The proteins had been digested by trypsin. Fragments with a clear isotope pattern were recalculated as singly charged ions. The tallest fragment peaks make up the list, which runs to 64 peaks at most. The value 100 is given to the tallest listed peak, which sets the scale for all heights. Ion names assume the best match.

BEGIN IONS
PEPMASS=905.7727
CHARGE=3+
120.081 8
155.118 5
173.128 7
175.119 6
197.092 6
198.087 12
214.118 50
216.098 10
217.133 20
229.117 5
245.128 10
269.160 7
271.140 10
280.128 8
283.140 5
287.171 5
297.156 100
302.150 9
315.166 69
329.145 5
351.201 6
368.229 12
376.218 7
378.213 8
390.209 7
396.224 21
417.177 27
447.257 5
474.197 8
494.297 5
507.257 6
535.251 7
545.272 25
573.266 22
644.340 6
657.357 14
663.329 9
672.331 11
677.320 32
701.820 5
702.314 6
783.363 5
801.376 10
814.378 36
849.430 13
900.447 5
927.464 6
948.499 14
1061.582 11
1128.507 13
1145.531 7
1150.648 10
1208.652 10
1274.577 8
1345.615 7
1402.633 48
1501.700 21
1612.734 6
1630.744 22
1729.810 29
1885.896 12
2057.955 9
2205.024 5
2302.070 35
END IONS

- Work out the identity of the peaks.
  175.119 → y1+
390.209 → y3+
677.320 → y6+
814.378 → y7+
927.464 → y8+
1145.531 → y9+
573.266 → y9++
1274.577 → y10+
1345.615 → y11+
1402.633 → y12+
701.820 → y12++
1501.700 → y13+
1630.744 → y14+
1729.810 → y15+
1885.896 → y17+
2057.955 → y19+
2205.024 → y20+
2302.070 → y21+
214.118 → b2+
315.166 → b3+
1128.507 → y9-NH3+
1612.734 → y14-H2O+
197.092 → b2-NH3+
297.156 → b3-H2O+
396.224 → b4-H2O+
287.171 → a3+
198.087 → int. NT-H2O
216.098 → int. NT
217.133 → int. PF-CO
229.117 → int. VE
245.128 → int. PF
302.150 → int. PFG
329.145 → int. GDGV
417.177 → int. PFGD
474.197 → int. PFGDG
120.081 → imm F

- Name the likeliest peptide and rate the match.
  {"VNTVPFGDGVVEVGAEW[Dioxidation]IHGTEQSR": "90%"}